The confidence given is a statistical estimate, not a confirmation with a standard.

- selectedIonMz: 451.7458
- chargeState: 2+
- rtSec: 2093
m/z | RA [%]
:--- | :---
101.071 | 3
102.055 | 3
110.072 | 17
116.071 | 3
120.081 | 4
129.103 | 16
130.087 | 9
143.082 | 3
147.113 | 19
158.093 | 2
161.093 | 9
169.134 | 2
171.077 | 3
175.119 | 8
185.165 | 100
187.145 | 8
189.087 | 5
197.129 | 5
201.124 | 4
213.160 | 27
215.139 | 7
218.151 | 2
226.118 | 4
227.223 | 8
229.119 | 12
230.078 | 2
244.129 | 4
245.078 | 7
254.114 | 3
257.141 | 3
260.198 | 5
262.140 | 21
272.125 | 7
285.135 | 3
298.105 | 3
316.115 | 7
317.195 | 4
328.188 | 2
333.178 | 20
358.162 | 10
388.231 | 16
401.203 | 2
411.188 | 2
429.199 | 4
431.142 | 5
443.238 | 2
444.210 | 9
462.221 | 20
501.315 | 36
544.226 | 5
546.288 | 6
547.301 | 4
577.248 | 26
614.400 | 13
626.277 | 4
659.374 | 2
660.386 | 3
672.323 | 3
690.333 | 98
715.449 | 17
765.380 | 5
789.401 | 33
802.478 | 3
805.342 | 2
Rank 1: IVLDEADK (confident, 99%)
Precursor mass error: +1.5 ppm; Observed mass: 901.477 Da; Order not shown by the fragments: none
Ions assigned: y1 = 147.113 | y2 = 262.140 | y3 = 333.178 | y4 = 462.221 | y5 = 577.248 | y6 = 690.333 | y7 = 789.401 | b2 = 213.160 | y1-H2O = 129.103 | y1-NH3 = 130.087 | y2-H2O = 244.129 | y4-H2O = 444.210 | y6-H2O = 672.323 | a2 = 185.165 | prec-NH3²⁺ = 443.238 | LD-CO internal = 201.124 | LD internal = 229.119 | DE internal = 245.078 | DEA-H2O internal = 298.105 | DEA internal = 316.115 | VLD internal = 328.188 | LDE internal = 358.162 | LDEA internal = 429.199 | DEAD internal = 431.142 | Imm-E = 102.055

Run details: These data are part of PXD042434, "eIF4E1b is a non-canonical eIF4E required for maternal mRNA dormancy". The sample was sourced from Danio rerio. The study asks how the germline-specific cap-binding protein eIF4E1b stores and represses maternal mRNAs in zebrafish. Interaction partners were identified by anti-GFP immunoprecipitation with mass spectrometry from oocytes and embryos expressing GFP-tagged eIF4E1b or eIF4E1c, with wild-type lysates as bead controls. TMT proteomics of embryo stages and proteomics of mutant gonads were also performed. Digestion was done with trypsin. Dissociation method: HCD.